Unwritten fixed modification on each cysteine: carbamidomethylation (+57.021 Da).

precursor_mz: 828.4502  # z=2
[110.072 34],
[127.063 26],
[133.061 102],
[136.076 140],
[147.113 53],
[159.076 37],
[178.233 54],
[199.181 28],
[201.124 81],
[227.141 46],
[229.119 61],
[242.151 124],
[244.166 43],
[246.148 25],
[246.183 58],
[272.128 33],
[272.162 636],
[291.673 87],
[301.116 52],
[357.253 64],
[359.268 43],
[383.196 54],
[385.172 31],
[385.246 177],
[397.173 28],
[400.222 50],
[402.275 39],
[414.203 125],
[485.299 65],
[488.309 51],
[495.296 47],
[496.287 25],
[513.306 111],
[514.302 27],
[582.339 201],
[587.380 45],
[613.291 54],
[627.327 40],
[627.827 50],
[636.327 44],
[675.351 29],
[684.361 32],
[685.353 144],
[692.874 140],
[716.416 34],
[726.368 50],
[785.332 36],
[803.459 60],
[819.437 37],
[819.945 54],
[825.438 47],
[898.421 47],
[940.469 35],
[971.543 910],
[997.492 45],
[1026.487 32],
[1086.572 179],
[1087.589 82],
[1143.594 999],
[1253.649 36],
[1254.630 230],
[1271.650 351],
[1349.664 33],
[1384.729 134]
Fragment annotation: y(1) at 147.113 | y(2) at 246.183 | y(3) at 359.268 | y(4) at 488.309 | y(5) at 587.380 | y(6) at 716.416 | y(7) at 803.459 | y(9) at 971.543 | y(10) at 1086.572 | y(11) at 1143.594 | y(12) at 1271.650 | y(12)++ at 636.327 | y(13) at 1384.729 | y(13)++ at 692.874 | b(2) at 159.076 | b(3) at 272.162 | b(4) at 385.246 | b(5) at 513.306 | b(7) at 685.353 | b(10) at 940.469 | y(12)-H2O at 1253.649 | y(12)-NH3 at 1254.630 | y(12)-H2O++ at 627.327 | y(13)-NH3++ at 684.361 | b(5)-H2O at 495.296 | a(3) at 244.166 | a(4) at 357.253 | parent-H2O++ at 819.437 | parent-NH3++ at 819.945 | int. EV-CO at 201.124 | int. EV at 229.119 | int. LQ at 242.151 | int. QGD at 301.116 | int. PASE at 385.172 | int. LQGD at 414.203 | y(12)-H2O++ isotope at 627.827
Candidates, best first:
- TGILQGDPASEVEIVK	confident
Modifications: none
Calculated monoisotopic mass: 1654.8778 Da
Explained intensity: 78%
Bond coverage: 13 of 15

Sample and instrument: The sample was digested using trypsin. The fragmentation method was HCD, and the measurements were made on Orbitrap Fusion Lumos.